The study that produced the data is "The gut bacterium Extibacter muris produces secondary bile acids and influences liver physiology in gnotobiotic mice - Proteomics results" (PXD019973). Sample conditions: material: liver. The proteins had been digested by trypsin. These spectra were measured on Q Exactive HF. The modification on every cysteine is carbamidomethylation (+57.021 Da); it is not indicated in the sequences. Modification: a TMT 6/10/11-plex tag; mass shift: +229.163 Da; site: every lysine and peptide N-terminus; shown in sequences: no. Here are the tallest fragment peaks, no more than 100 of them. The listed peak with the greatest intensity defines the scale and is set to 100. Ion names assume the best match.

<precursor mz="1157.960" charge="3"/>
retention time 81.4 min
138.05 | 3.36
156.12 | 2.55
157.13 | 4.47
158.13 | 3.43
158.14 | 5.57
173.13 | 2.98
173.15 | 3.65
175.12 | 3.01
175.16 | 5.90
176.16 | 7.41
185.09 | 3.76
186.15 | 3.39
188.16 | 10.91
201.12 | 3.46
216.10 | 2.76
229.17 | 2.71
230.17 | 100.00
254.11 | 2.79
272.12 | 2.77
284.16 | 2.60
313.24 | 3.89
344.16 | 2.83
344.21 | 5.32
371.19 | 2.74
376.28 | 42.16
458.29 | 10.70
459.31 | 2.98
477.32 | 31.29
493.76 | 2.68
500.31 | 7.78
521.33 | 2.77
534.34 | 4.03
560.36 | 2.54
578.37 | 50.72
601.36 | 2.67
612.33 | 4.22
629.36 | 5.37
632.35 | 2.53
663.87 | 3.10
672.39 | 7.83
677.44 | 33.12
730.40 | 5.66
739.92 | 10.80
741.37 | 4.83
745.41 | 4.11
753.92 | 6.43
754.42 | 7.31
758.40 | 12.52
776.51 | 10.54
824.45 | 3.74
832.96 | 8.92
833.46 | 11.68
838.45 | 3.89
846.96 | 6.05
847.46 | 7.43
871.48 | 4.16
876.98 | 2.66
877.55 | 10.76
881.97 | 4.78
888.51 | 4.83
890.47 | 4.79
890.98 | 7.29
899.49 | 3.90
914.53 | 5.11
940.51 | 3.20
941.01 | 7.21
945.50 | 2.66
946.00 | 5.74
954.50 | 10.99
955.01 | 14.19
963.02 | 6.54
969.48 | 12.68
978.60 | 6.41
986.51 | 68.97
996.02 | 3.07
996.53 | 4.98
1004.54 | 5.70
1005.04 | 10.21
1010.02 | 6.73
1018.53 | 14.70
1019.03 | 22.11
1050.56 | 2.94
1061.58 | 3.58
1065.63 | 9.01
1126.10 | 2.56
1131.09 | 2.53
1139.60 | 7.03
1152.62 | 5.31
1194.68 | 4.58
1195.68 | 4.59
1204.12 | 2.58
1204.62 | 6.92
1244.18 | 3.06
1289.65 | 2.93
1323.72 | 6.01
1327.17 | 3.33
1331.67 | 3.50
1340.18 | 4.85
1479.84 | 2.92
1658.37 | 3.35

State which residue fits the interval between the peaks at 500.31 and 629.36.
The gap amounts to 129.05; the matching residue is glutamate (E) at residue mass 129.04.

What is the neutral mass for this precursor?
3470.858 Da, which is the difference m/z − 1.00728 multiplied by 3.

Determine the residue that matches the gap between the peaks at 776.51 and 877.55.
The gap amounts to 101.04; the matching residue is threonine (T) at residue mass 101.05.

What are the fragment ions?
y1: 376.28
y2: 477.32
y3: 578.37
y4: 677.44
y5: 776.51
y6: 877.55
y7: 978.60
y8: 1065.63
y9: 1194.68
y10: 1323.72
b1: 344.21
b2: 500.31
b3: 629.36
b4: 758.40
b5: 871.48
b6: 986.51
b6++: 493.76
b7++: 672.39
b8++: 753.92
b9++: 846.96
b10++: 890.47
b11++: 954.50
b12++: 1018.53
b14++: 1139.60
b15++: 1204.12
y2-H2O: 459.31
y3-H2O: 560.36
b3-NH3: 612.33
b4-NH3: 741.37
b4-NH3++: 371.19
b6-NH3: 969.48
b7-NH3++: 663.87
b8-NH3++: 745.41
b9-NH3++: 838.45
b10-NH3++: 881.97
b11-H2O++: 945.50
b11-NH3++: 946.00
b12-NH3++: 1010.02
b14-NH3++: 1131.09
b17-NH3++: 1289.65
b18-NH3++: 1340.18
a3: 601.36
a4: 730.40
internal TV-CO: 173.13
internal TV: 201.12
internal SQ: 216.10
internal SQQ: 344.16
internal KY: 521.33
tag ion: 230.17
b8++ 13C: 754.42
b9++ 13C: 847.46
b10++ 13C: 890.98
b11++ 13C: 955.01
b12++ 13C: 1019.03
y9 13C: 1195.68
b15++ 13C: 1204.62

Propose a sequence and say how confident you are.
NREELDKYWSQQIEESTTVVTTK (0.99)

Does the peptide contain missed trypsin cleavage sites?
It contains 2, located after R2 and K7.

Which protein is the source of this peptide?
Keratin, type I cytoskeletal 18 (Krt18, P05784), residues 256 to 278.